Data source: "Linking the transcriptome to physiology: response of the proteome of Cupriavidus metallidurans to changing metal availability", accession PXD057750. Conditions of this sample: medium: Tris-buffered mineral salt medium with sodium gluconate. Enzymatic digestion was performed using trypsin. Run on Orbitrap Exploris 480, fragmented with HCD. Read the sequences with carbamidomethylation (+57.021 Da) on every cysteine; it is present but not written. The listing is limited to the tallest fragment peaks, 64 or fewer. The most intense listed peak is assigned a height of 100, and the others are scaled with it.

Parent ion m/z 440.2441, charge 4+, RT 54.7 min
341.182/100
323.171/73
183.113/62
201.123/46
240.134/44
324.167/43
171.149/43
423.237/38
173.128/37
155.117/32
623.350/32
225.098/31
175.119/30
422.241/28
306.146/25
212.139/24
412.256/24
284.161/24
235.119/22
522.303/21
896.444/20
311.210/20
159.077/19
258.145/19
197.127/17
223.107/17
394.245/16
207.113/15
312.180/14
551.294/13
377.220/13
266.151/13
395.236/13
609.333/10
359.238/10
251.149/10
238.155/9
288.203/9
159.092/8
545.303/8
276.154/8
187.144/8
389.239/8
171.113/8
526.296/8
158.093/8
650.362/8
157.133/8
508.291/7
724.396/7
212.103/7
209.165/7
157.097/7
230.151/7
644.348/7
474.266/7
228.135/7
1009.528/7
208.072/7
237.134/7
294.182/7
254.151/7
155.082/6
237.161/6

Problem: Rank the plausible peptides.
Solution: VVSHVVQLGDTPHLEK
Match confidence: 0.99

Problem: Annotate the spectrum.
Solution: 171.149 [a2], 258.145 [y2-H2O], 276.154 [y2], 312.180 [y5²⁺], 389.239 [y3], 423.237 [b4], 508.291 [y4-H2O], 522.303 [b5], 526.296 [y4], 623.350 [y5], 724.396 [y6], 896.444 [y8], 1009.528 [y9]

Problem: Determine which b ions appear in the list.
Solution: b4 and b5.